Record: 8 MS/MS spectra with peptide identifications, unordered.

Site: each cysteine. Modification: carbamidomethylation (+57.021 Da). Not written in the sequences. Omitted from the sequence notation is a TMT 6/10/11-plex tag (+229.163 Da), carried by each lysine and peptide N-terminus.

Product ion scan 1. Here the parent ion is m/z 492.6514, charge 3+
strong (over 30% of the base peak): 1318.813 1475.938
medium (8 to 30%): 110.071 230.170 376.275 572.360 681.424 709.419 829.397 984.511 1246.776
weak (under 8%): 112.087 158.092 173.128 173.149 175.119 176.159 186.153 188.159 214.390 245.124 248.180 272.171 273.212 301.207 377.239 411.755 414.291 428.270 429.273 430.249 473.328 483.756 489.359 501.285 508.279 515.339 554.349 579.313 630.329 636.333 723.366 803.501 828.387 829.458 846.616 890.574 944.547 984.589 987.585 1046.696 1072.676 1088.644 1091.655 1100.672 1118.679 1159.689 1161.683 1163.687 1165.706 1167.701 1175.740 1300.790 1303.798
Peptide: AEAEKIK
ID confidence: 0.90
Elemental formula: C58[13C]12H121N12[15N]3O18
Calculated monoisotopic mass: 1474.9328 Da
Precursor mass error: -0.3 ppm
Bond coverage: 6 of 6
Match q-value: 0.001
Measured neutral mass: 1474.932 Da
Peak labels: whole tag 230.170; a(1)+ 273.212; b(1)+ 301.207; y(1)+ 376.275; b(2)+ 430.249; y(2)+ 489.359; b(3)+ 501.285; y(5)-NH3++ 515.339; b(4)+ 630.329; y(3)+ 846.616; b(5)+ 987.585; y(5)+ 1046.696; a(6)+ 1072.676; b(6)+ 1100.672; y(6)+ 1175.740; p+ 1475.938

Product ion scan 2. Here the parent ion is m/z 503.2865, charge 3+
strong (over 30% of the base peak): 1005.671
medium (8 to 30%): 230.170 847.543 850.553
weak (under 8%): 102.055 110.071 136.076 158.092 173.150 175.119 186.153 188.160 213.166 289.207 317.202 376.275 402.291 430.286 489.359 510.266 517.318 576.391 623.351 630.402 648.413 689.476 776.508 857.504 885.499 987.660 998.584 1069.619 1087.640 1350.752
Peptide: ARLEGEIATYR
ID confidence: 0.90
Elemental formula: C63[13C]4H111N18[15N]O20
Calculated monoisotopic mass: 1506.8357 Da
Precursor mass error: +1.3 ppm
Bond coverage: 4 of 10
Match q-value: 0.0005
Measured neutral mass: 1506.838 Da
Peak labels: imm E 102.055; imm Y 136.076; y(1)-NH3+ 158.092; y(1)+ 175.119; whole tag 230.170; y(4)+ 510.266; y(5)+ 623.351; a(6)+ 857.504; b(6)+ 885.499; b(7)+ 998.584; b(8)+ 1069.619

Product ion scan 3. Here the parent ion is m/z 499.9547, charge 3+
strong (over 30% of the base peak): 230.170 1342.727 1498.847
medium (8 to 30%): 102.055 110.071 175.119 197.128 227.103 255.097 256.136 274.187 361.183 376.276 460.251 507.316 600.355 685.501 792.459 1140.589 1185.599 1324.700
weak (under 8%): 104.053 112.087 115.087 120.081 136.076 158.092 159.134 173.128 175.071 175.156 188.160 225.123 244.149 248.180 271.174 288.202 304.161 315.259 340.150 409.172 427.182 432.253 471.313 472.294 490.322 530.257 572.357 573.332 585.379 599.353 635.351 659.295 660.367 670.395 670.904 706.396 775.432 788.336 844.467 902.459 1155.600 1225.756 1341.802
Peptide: IFTDREMK
ID confidence: 0.90
Elemental formula: C61[13C]8H114N14[15N]2O18S
Calculated monoisotopic mass: 1496.8427 Da
Precursor mass error: -0.3 ppm
Bond coverage: 5 of 7
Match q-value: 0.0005
Measured neutral mass: 1496.842 Da
Peak labels: imm E 102.055; imm M 104.053; imm R-NH3 112.087; imm F 120.081; whole tag 230.170; a(1)+ 315.259; y(1)+ 376.276; b(2)+ 490.322; y(2)+ 507.316; b(4)+ 706.396; y(4)-NH3+ 775.432; y(4)+ 792.459; y(7)+ 1155.600

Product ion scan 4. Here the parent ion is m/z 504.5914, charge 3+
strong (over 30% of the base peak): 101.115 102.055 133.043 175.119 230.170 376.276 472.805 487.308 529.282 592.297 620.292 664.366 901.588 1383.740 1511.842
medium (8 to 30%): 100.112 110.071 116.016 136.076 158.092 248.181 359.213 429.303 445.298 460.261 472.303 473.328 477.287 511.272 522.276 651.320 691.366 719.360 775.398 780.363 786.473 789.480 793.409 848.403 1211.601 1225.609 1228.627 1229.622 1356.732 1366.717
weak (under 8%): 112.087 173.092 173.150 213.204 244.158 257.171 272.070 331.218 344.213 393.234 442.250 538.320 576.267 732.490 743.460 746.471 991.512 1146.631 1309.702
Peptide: ETCVECQK
ID confidence: 0.99
Elemental formula: C56[13C]8H108N14[15N]2O21S2
Calculated monoisotopic mass: 1510.7525 Da
Precursor mass error: -0.1 ppm
Bond coverage: 6 of 7
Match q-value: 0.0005
Measured neutral mass: 1510.752 Da
Peak labels: imm E 102.055; imm C(cam) 133.043; whole tag 230.170; y(2)-NH3++ 244.158; a(1)+ 331.218; b(1)+ 359.213; y(1)+ 376.276; b(2)-H2O+ 442.250; b(2)+ 460.261; y(2)-NH3+ 487.308; a(3)+ 592.297; b(3)+ 620.292; y(3)+ 664.366; a(4)+ 691.366; b(4)+ 719.360; y(4)-H2O+ 775.398; y(4)+ 793.409; b(5)+ 848.403

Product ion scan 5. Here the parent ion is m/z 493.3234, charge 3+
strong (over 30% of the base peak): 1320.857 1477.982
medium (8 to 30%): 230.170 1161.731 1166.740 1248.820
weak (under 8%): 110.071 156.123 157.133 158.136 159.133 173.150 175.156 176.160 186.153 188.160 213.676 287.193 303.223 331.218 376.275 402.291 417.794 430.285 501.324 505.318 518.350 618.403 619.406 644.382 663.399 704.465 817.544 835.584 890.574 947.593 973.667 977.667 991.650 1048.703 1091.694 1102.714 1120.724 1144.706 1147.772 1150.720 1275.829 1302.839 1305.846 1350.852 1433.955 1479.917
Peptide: SVLDKTK
ID confidence: 0.85
Elemental formula: C58[13C]12H123N12[15N]3O18
Calculated monoisotopic mass: 1476.9484 Da
Precursor mass error: -0.0 ppm
Bond coverage: 3 of 6
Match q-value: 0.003
Measured neutral mass: 1476.948 Da
Peak labels: whole tag 230.170; y(1)+ 376.275; y(3)++ 417.794; b(5)++ 501.324; b(4)+ 644.382; y(3)-NH3+ 817.544

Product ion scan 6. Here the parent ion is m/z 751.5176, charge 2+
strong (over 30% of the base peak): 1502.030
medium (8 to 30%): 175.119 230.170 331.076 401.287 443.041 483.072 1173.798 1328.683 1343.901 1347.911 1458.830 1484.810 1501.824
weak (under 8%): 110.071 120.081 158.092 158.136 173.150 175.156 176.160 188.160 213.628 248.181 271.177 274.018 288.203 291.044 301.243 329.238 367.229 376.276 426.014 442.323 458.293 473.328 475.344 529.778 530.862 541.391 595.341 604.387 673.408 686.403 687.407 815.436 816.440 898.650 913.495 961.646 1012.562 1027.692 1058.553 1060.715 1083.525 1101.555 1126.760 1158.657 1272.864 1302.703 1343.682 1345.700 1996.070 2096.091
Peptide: VIVKEVK
ID confidence: 0.90
Elemental formula: C62[13C]12H131N12[15N]3O16
Calculated monoisotopic mass: 1501.0212 Da
Precursor mass error: -0.4 ppm
Bond coverage: 6 of 6
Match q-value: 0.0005
Measured neutral mass: 1501.021 Da
Peak labels: whole tag 230.170; a(1)+ 301.243; b(1)+ 329.238; y(1)+ 376.276; b(2)+ 442.323; y(2)+ 475.344; y(5)++ 530.862; b(3)+ 541.391; y(3)+ 604.387; b(4)+ 898.650; y(4)+ 961.646; b(5)+ 1027.692; y(5)+ 1060.715; b(6)+ 1126.760; y(6)+ 1173.798; p+ 1502.030

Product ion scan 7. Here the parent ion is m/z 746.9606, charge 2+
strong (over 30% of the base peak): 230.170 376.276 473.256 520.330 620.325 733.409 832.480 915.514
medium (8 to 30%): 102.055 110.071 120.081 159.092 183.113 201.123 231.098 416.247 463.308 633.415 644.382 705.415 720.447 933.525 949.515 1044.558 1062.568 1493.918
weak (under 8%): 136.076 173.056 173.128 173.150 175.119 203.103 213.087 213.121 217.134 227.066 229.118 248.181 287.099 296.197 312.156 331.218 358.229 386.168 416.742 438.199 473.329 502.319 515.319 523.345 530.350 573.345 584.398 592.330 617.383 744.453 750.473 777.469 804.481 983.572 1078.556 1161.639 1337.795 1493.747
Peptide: TLEAVLNFK
ID confidence: 0.90
Elemental formula: C64[13C]8H119N13[15N]2O18
Calculated monoisotopic mass: 1491.9067 Da
Precursor mass error: -0.0 ppm
Bond coverage: 6 of 8
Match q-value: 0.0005
Measured neutral mass: 1491.907 Da
Peak labels: imm E 102.055; imm F 120.081; whole tag 230.170; b(1)+ 331.218; y(1)+ 376.276; y(2)+ 523.345; b(3)+ 573.345; b(4)+ 644.382; y(4)+ 750.473

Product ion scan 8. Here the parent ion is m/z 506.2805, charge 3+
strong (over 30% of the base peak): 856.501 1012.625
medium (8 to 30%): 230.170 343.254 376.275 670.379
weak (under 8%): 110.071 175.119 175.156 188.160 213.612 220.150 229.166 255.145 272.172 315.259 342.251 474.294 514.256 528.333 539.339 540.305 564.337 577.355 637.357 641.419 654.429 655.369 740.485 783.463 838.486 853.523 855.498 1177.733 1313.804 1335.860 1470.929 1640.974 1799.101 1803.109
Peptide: LYAM(+15.99)QTGMK
ID confidence: 0.90
Elemental formula: C61[13C]8H115N13[15N]2O18S2
Calculated monoisotopic mass: 1515.8195 Da
Precursor mass error: +0.1 ppm
Bond coverage: 4 of 8
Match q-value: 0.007
Measured neutral mass: 1515.820 Da
Peak labels: whole tag 230.170; a(1)+ 315.259; b(1)+ 343.254; y(1)+ 376.275; y(3)+ 564.337; b(3)+ 577.355

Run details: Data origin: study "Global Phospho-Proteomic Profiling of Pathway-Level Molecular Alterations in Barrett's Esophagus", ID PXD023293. Taxonomy: Homo sapiens. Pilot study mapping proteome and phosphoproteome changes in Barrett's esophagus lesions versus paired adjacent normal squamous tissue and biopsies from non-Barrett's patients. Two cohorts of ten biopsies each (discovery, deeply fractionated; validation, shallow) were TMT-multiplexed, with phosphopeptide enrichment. The protein sample was treated with trypsin for digestion. Instrument | Q Exactive HF-X. Fragment peaks have been charge-reduced to 1+ wherever their charge could be determined.